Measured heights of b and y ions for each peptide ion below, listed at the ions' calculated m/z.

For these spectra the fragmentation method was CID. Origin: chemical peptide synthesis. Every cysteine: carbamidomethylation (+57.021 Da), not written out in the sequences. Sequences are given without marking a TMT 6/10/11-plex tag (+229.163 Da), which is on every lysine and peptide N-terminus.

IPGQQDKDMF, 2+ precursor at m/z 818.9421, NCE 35
343.254:70 <b1>
497.328:80 <b3>
625.387:50 <b4>
647.819:60 <y9++>
670.882:1000 <b8++>
736.403:50 <b9++>
769.412:70 <y4>
868.473:40 <b6>
884.439:10 <y5>
1294.630:190 <y9>

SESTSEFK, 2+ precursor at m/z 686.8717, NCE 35
317.202:200 <b1>
376.276:460 <y1>
446.245:550 <b2>
464.253:20 <y6++>
523.344:1000 <y2>
528.774:20 <y7++>
533.277:260 <b3>
634.325:340 <b4>
652.387:310 <y3>
721.357:270 <b5>
739.419:480 <y4>
840.466:330 <y5>
850.399:750 <b6>
927.498:830 <y6>
997.468:330 <b7>
1056.541:230 <y7>

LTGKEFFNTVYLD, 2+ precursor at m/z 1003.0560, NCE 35
343.254:20 <b1>
567.850:30 <b6++>
641.384:110 <b7++>
698.405:160 <b8++>
748.929:400 <b9++>
798.464:720 <b10++>
858.581:30 <b4>
871.420:90 <y7>
879.995:1000 <b11++>
936.537:420 <b12++>
987.624:30 <b5>
1134.692:30 <b6>
1281.761:40 <b7>
1395.804:30 <b8>
1496.851:10 <b9>
1561.810:10 <y11>
1595.920:20 <b10>
1662.858:20 <y12>

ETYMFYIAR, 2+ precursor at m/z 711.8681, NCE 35
246.156:20 <y2>
359.240:240 <y3>
400.710:10 <y6++>
460.260:130 <b2>
522.303:80 <y4>
532.765:50 <y8++>
623.324:180 <b3>
669.372:160 <y5>
754.364:390 <b4>
800.412:170 <y6>
901.433:680 <b5>
963.476:240 <y7>
1064.523:1000 <y8>
1177.580:280 <b7>
1248.617:340 <b8>

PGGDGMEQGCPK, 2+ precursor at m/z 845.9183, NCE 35
376.276:80 <y1>
384.244:40 <b2>
441.266:60 <b3>
473.328:580 <y2>
474.245:90 <y6++>
556.293:1000 <b4>
613.314:80 <b5>
633.359:80 <y3>
690.381:220 <y4>
744.355:160 <b6>
818.439:160 <y5>
873.397:250 <b7>
947.482:100 <y6>
1001.456:190 <b8>
1058.477:110 <b9>
1078.522:30 <y7>
1135.544:990 <y8>
1218.508:390 <b10>
1250.571:30 <y9>
1307.592:50 <y10>
1315.561:10 <b11>
1364.614:40 <y11>

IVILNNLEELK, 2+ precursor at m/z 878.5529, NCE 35
343.254:670 <b1>
376.276:410 <y1>
442.323:980 <b2>
487.790:10 <y6++>
489.360:440 <y2>
555.407:960 <b3>
601.353:30 <y8++>
618.402:430 <y3>
668.491:720 <b4>
707.429:20 <y10++>
747.445:440 <y4>
782.534:370 <b5>
860.529:430 <y5>
896.577:260 <b6>
974.572:330 <y6>
1009.661:270 <b7>
1088.615:960 <y7>
1138.703:350 <b8>
1201.699:1000 <y8>
1267.746:430 <b9>
1314.783:820 <y9>
1380.830:350 <b10>
1413.851:810 <y10>

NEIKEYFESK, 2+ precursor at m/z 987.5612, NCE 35
344.213:40 <b1>
376.276:220 <y1>
463.308:630 <y2>
473.256:110 <b2>
516.266:60 <y6++>
536.824:150 <b5++>
586.340:250 <b3>
592.350:200 <y3>
691.890:40 <b7++>
694.895:130 <y7++>
739.419:380 <y4>
751.437:660 <y8++>
756.411:200 <b8++>
799.927:170 <b9++>
815.958:240 <y9++>
902.482:920 <y5>
943.598:1000 <b4>
1031.525:480 <y6>
1072.640:450 <b5>
1235.704:380 <b6>
1382.772:220 <b7>
1388.783:330 <y7>
1501.867:170 <y8>
1511.815:860 <b8>
1598.847:150 <b9>
1630.909:100 <y9>

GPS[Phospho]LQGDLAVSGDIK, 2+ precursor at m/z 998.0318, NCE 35
287.192:30 <b1>
376.276:290 <y1>
459.777:30 <y7++>
489.360:1000 <y2>
551.243:30 <b3>
573.832:10 <y9++>
602.343:20 <y10++>
604.387:50 <y3>
661.408:140 <y4>
664.327:20 <b4>
666.372:30 <y11++>
748.440:410 <y5>
792.385:170 <b5>
847.509:250 <y6>
849.407:100 <b6>
854.940:40 <y14++>
918.546:300 <y7>
964.434:500 <b7>
1031.630:880 <y8>
1077.518:120 <b8>
1146.657:110 <y9>
1148.555:130 <b9>
1203.678:340 <y10>
1247.623:190 <b10>
1331.737:140 <y11>
1334.656:20 <b11>
1391.677:40 <b12>
1444.821:260 <y12>
1506.704:300 <b13>
1611.819:40 <y13>
1619.788:80 <b14>
1708.872:20 <y14>

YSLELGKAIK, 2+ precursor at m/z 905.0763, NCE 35
376.276:784 <y1>
393.234:98 <b1>
480.266:431 <b2>
489.360:431 <y2>
544.384:39 <y6++>
560.397:569 <y3>
593.350:392 <b3>
608.905:177 <y7++>
625.381:431 <b7++>
660.900:353 <b8++>
665.447:157 <y8++>
708.963:235 <y9++>
717.442:941 <b9++>
722.392:784 <b4>
835.476:706 <b5>
892.498:157 <b6>
917.655:294 <y4>
974.676:608 <y5>
1087.760:510 <y6>
1216.803:529 <y7>
1249.756:647 <b7>
1320.793:706 <b8>
1329.887:196 <y8>
1416.919:686 <y9>
1433.877:1000 <b9>